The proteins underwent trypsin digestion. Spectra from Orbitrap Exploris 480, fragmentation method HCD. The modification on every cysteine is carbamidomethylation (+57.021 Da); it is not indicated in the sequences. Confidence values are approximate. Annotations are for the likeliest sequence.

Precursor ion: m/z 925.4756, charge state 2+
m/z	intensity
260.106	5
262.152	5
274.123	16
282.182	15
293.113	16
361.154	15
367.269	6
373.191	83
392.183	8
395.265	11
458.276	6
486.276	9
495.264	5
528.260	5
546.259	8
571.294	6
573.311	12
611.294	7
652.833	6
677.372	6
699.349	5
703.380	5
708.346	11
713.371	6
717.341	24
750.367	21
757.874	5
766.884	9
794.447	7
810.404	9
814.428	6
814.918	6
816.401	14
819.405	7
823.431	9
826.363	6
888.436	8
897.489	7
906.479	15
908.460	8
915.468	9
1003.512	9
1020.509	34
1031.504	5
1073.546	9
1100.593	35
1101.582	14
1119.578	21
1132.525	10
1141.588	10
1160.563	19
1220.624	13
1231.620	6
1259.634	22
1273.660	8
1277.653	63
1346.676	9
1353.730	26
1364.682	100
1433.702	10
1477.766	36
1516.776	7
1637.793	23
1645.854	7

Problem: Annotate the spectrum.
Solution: 260.106: int(VC), 274.123: int(CL), 293.113: int(YE), 361.154: int(CLS), 373.191: b3, 392.183: int(VYE), 486.276: b4, 546.259: int(PGVYE), 573.311: b5, 677.372: b13 2+, 713.371: b7-H2O, 750.367: y7, 810.404: y15-H2O 2+, 814.428: b15-H2O 2+, 814.918: b15-NH3 2+, 819.405: y15 2+, 823.431: b15 2+, 906.479: y8, 1020.509: y9, 1100.593: b10, 1101.582: y10-H2O, 1119.578: y10, 1220.624: y11, 1259.634: y12-H2O, 1277.653: y12, 1346.676: y13-H2O, 1353.730: b13, 1364.682: y13, 1477.766: y14, 1516.776: b14, 1637.793: y15, 1645.854: b15

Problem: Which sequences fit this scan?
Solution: LVCLSGTVNRPGVYEVS [very strong]

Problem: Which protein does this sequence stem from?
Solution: NADH-quinone oxidoreductase subunit F (MXAN_1085, Q1DDC8), residues 245 to 261.